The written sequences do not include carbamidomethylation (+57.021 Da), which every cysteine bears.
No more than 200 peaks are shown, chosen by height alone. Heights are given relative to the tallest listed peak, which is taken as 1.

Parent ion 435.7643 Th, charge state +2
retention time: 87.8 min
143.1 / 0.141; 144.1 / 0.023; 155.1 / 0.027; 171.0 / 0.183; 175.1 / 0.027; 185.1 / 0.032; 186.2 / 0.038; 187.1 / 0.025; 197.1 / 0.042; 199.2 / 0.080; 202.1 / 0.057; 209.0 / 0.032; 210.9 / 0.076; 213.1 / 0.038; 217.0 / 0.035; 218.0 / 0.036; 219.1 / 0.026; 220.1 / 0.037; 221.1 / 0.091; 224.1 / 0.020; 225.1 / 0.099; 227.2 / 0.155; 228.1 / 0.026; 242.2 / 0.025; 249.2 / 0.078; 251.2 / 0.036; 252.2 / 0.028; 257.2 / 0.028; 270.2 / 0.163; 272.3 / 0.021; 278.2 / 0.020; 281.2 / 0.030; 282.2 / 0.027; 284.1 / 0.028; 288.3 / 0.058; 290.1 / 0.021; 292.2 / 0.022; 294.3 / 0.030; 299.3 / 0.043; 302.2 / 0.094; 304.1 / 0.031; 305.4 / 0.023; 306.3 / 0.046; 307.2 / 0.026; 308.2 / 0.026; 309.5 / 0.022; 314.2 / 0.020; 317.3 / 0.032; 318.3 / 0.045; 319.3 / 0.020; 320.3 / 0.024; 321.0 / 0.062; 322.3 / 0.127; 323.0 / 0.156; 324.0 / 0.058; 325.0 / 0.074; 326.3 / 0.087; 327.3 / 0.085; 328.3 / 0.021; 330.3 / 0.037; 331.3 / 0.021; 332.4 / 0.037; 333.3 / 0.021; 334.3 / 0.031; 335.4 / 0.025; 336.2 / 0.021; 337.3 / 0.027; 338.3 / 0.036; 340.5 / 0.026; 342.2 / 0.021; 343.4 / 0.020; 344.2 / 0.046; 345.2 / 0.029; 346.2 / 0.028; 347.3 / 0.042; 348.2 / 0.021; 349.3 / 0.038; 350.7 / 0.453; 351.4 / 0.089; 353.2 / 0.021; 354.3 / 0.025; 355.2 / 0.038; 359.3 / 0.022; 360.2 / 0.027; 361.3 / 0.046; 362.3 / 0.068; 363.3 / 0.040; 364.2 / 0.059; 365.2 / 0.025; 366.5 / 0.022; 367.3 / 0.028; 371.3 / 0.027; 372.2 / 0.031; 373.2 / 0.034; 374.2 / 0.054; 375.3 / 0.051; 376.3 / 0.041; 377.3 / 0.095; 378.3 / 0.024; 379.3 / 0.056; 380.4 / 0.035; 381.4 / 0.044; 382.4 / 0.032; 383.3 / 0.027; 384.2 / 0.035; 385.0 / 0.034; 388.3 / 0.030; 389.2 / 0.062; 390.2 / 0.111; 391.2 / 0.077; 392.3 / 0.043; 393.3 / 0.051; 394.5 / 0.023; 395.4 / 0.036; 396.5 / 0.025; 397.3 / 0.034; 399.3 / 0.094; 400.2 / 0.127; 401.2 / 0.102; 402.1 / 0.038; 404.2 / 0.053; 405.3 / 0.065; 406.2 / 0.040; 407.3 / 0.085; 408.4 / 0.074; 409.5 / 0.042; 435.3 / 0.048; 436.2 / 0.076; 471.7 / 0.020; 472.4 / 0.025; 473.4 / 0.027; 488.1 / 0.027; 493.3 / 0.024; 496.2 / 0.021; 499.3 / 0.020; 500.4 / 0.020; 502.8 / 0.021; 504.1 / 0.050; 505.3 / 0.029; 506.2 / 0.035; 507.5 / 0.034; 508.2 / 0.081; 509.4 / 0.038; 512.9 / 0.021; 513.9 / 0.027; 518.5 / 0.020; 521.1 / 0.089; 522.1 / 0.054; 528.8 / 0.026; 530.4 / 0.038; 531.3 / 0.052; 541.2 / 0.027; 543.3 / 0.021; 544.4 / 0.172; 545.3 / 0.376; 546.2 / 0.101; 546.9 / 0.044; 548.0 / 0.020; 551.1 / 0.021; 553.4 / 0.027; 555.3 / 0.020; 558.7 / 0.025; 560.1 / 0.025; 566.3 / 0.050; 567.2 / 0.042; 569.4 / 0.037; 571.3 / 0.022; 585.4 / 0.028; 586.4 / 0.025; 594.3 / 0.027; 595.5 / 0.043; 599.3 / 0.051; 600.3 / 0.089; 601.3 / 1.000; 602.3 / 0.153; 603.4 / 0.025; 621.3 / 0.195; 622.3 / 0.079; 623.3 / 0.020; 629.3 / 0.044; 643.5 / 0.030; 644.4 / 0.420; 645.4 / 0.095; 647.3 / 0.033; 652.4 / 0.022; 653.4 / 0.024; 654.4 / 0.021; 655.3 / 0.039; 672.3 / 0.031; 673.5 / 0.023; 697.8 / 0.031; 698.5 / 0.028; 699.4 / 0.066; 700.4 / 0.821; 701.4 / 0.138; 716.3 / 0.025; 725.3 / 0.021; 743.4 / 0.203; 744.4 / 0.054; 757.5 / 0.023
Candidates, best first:
#1 GLVGIEFK[+8.0142] [0.95]
Calculated monoisotopic mass: 869.5102 Da
Intensity explained: 28%
Protein: Desmoplakin (DSP, P15924)
Precursor neutral mass: 869.514 Da
Fragment assignments: 143.1 [a2], 155.1 [y1], 171.0 [b2], 270.2 [b3], 302.2 [y2], 350.7 [y6²⁺], 407.3 [y7²⁺], 544.4 [y4], 601.3 [y5], 602.3 [y5 isotope], 700.4 [y6], 701.4 [y6 isotope], 716.3 [b7]

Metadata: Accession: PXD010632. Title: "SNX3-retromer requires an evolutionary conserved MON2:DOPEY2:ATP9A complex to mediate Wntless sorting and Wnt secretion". Species of origin: Homo sapiens. The study identifies interaction partners of the retromer-associated sorting nexin SNX3 in human cells to understand how SNX3-retromer sorts the Wnt chaperone Wntless. GFP, GFP-SNX3 and GFP-SNX12 expressing RPE-1 cells were SILAC-labelled, immunoisolated with GFP traps, pooled and analysed together in one multiplexed LC-MS/MS dataset. Recorded for this sample: strain: RPE-1; material: cell lysate; extract: GFP nanotrap immunoprecipitation; silac channels: GFP (light), GFP-SNX3 (medium), GFP-SNX12 (heavy). Cleavage enzyme: trypsin. Acquired on LTQ Orbitrap Velos with CID. MS2 resolution: low (0.5 m/z tolerance).